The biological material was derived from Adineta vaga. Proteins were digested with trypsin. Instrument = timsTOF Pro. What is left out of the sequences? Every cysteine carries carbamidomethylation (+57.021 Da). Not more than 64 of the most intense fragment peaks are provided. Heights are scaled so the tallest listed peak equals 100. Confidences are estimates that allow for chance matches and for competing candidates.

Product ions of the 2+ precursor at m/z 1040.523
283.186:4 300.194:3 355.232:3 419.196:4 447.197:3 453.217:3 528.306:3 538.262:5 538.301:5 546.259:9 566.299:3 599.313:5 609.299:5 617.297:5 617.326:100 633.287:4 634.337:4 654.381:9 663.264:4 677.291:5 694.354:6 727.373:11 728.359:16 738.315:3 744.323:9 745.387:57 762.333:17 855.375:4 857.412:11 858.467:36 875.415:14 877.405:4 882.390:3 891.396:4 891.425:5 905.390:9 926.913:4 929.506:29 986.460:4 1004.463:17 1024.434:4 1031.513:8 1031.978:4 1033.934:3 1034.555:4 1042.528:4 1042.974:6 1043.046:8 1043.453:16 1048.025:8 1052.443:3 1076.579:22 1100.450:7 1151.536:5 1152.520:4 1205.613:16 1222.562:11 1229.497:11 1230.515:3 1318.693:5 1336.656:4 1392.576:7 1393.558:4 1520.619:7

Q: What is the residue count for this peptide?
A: The peptide has 19 residues.

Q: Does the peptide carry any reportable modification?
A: No modification to report.

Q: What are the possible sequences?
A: VVTMDSELEFAIQPNTTGK
Conf.: 99%

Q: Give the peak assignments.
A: 617.326 -> y6; 745.387 -> y7; 858.467 -> y8; 929.506 -> y9; 1076.579 -> y10; 1004.463 -> b9; 762.333 -> b7; 1205.613 -> y11; 728.359 -> y7-NH3; 875.415 -> b8; 727.373 -> y7-H2O; 1222.562 -> b11; 857.412 -> b8-H2O; 546.259 -> b5; 744.323 -> b7-H2O; 1031.513 -> prec-H2O 2+; 1318.693 -> y12; 1151.536 -> b10; 599.313 -> y6-H2O; 633.287 -> b6; 986.460 -> b9-H2O; 300.194 -> b3

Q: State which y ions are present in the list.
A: y6, y7, y8, y9, y10, y11 and y12.

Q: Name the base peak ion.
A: The peak at m/z 617.326 is the ion y6, which here means the last 6 residues (PNTTGK), charge 1+.

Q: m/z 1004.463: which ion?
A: The peak at m/z 1004.463 belongs to b9, i.e. the first 9 residues (VVTMDSELE), charge 1+.

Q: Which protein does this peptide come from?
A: FERM domain-containing protein (EDS130_LOCUS17240, A0A814K6G9, Adineta ricciae), residues 10 to 28 (not unique: other genes encoding it, 2).